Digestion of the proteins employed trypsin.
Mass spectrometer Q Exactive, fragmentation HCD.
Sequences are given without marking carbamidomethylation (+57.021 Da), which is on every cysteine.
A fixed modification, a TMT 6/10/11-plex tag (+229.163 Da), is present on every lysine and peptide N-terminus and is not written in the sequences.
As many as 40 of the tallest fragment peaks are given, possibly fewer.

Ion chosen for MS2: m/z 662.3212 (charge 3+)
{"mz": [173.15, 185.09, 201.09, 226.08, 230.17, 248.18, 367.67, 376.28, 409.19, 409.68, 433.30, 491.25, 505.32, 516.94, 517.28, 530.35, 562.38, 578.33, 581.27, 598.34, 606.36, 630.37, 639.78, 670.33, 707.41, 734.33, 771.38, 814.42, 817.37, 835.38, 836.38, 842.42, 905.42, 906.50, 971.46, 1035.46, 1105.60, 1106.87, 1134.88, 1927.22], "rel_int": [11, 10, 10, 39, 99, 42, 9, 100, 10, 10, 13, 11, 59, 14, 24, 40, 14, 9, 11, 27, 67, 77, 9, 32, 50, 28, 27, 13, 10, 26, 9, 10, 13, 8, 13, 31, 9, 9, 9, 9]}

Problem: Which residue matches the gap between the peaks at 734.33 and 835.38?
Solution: Delta = 101.05; match: threonine (T) (residue mass 101.05).

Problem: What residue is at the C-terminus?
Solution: Lysine [K].

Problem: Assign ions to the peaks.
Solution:
376.28	y1+
505.32	y2+
606.36	y3+
707.41	y4+
734.33	b4+
835.38	b5+
1035.46	b7+
670.33	b4-CH4SO+
771.38	b5-CH4SO+
817.37	b5-H2O+
842.42	b6-CH4SO+
971.46	b7-CH4SO+
230.17	intact tag

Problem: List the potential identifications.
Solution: M[Oxidation]QNDTAENETTEK
Match probability: 0.99
Also possible: none close

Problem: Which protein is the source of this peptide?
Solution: Caldesmon (CALD1, Q05682), residues 137 to 149.

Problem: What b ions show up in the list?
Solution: b4, b5 and b7.